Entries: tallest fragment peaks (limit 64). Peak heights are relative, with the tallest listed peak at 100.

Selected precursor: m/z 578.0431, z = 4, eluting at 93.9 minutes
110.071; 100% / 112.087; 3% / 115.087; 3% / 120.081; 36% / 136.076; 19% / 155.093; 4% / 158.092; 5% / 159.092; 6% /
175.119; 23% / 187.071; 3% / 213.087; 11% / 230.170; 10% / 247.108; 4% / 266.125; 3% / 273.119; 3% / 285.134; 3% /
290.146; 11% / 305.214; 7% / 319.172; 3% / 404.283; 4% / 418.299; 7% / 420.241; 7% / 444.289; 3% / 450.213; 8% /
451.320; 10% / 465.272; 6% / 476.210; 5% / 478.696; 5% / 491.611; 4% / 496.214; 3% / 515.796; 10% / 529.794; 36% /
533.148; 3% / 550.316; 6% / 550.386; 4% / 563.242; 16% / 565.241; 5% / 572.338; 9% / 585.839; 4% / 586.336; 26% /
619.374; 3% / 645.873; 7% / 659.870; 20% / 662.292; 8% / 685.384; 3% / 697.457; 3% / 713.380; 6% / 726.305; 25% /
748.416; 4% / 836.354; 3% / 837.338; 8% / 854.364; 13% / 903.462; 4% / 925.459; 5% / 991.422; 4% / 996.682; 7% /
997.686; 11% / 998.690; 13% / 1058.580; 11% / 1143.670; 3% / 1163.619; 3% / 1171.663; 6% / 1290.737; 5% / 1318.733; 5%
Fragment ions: 175.12 (y1), 290.15 (y2), 476.21 (y4), 563.24 (y5), 726.31 (y6), 854.36 (y7), 991.42 (y8), 496.21 (y8²⁺), 465.27 (b5²⁺), 1058.58 (b6), 529.79 (b6²⁺), 1171.66 (b7), 586.34 (b7²⁺), 1318.73 (b8), 659.87 (b8²⁺), 158.09 (y1-NH3), 273.12 (y2-NH3), 836.35 (y7-H2O), 837.34 (y7-NH3), 1143.67 (a7), 1290.74 (a8), 187.07 (int. GE), 266.13 (int. HQ), 285.13 (int. FH), 110.07 (immonium H), 112.09 (immonium R-NH3), 120.08 (immonium F), 136.08 (immonium Y), 305.21 (whole tag)
First choice: [+304.2071]-RPELEEIFHQYSGEDR (99%)
Chemical formula: C95[13C]7H154N26[15N]2O33
Calculated monoisotopic mass: 2308.1409 Da
Precursor mass error: +1.1 ppm
Share of listed intensity explained: 67%
Bonds covered: 10 of 15
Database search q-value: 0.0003
Source protein: 1-phosphatidylinositol 4,5-bisphosphate phosphodiesterase delta-3 (PLCD3, Q8N3E9)
Taxon: Homo sapiens

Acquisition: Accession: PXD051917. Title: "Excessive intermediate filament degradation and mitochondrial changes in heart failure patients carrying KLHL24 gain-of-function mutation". The sample was obtained from Homo sapiens. Proteolytic enzyme: trypsin. Measured on Orbitrap Exploris 480 (HCD).